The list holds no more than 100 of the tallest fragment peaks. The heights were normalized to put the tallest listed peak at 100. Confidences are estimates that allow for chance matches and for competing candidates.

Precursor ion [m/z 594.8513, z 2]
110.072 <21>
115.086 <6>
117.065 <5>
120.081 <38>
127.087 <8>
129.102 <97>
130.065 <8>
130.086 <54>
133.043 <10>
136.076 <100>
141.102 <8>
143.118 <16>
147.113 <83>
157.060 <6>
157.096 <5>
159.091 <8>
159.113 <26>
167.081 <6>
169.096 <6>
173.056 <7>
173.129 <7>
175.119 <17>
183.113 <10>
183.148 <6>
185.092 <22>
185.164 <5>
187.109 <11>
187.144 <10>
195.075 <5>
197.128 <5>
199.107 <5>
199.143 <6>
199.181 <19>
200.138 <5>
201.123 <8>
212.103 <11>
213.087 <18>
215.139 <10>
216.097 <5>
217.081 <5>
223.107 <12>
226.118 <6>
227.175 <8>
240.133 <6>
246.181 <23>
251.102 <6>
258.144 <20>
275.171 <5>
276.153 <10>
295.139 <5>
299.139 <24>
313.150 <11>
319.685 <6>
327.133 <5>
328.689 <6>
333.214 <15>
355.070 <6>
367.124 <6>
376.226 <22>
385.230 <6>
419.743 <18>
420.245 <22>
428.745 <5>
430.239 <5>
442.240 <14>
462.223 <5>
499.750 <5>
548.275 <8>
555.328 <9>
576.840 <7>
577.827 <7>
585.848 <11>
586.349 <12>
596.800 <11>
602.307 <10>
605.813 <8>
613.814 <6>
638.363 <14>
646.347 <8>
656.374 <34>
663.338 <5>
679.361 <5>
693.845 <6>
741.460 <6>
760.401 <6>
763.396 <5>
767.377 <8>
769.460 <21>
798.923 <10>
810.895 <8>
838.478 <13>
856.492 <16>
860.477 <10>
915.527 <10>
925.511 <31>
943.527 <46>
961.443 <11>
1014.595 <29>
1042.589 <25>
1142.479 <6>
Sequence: [+57.0215]-RIDITLSSVK, probability 35%; or RID[+57.0215]ITLSSVK, probability 15%; or none of these, probability 50%
Localization is not certain.
Measured neutral mass: 1187.688 Da
Ion assignments (top candidate): y1-H2O 129.102, y1-NH3 130.086, y1 147.113, y2 246.181, b5-H2O++ 319.685, b5++ 328.689, y3 333.214, b6-H2O++ 376.226, b6++ 385.230, b7-H2O++ 419.743, y4 420.245, b7++ 428.745, b3 442.240, b4 555.328, prec-H2O++ 585.848, prec-NH3++ 586.349, b5-H2O 638.363, b5 656.374, a6 741.460, b6 769.460, b7-H2O 838.478, b7 856.492, a8 915.527, b8-H2O 925.511, b8 943.527, a9 1014.595, b9 1042.589

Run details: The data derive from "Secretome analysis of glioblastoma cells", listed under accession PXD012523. This one is from Homo sapiens. Experimental condition: strain: LN308 glioblastoma cell line; material: conditioned medium (secretome); medium: serum-free DMEM; extract: ethanol-precipitated proteins, tryptic digest. Proteolytic enzyme: trypsin. Setup: Q Exactive, HCD.